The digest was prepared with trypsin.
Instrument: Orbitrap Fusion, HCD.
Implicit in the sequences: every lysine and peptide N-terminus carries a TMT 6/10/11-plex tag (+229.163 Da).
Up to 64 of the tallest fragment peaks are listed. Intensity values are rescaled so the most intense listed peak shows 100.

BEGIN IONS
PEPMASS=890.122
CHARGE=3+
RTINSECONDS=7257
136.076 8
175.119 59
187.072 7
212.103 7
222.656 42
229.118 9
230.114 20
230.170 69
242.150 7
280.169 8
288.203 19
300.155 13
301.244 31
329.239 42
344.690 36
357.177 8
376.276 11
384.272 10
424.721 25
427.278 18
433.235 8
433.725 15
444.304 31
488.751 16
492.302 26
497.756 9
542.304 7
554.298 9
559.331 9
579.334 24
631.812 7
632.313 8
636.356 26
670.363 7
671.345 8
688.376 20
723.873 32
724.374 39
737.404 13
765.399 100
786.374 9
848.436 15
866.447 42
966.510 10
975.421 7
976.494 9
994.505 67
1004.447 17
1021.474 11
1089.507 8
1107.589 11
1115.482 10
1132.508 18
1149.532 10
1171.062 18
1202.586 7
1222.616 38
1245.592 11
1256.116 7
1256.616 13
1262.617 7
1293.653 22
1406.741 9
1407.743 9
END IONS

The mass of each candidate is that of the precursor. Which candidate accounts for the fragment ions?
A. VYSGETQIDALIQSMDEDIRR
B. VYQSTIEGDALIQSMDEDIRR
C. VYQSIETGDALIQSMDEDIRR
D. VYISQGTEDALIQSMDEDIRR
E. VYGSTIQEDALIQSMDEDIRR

The answer is A, VYSGETQIDALIQSMDEDIRR. Count the b and y ions that match: 23 for A, 18 for B, 18 for C, 18 for D and 20 for E.

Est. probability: 99%
Matched peaks: 136.076: immonium Y, 175.119: y1, 187.072: GE internal, 212.103: TQ-H2O internal, 222.656: y3^2, 229.118: ID internal, 230.114: TQ internal, 230.170: cleaved tag, 242.150: QI internal, 280.169: y4^2, 300.155: IDA internal, 301.244: a1, 329.239: b1, 344.690: y5^2, 357.177: QID internal, 427.278: y3-NH3, 444.304: y3, 492.302: b2, 542.304: y4-NH3, 559.331: y4, 579.334: b3, 631.812: y10^2, 632.313: y10^2 M+1, 636.356: b4, 670.363: y5-H2O, 671.345: y5-NH3, 688.376: y5, 723.873: y12^2, 724.374: y12^2 M+1, 737.404: a5, 765.399: b5, 786.374: y6-NH3, 848.436: b6-H2O, 866.447: b6, 966.510: a7, 976.494: b7-H2O, 994.505: b7, 1004.447: y8-NH3, 1021.474: y8, 1107.589: b8, 1132.508: y9-NH3, 1149.532: y9, 1222.616: b9, 1245.592: y10-NH3, 1262.617: y10, 1293.653: b10, 1406.741: b11, 1407.743: b11 M+1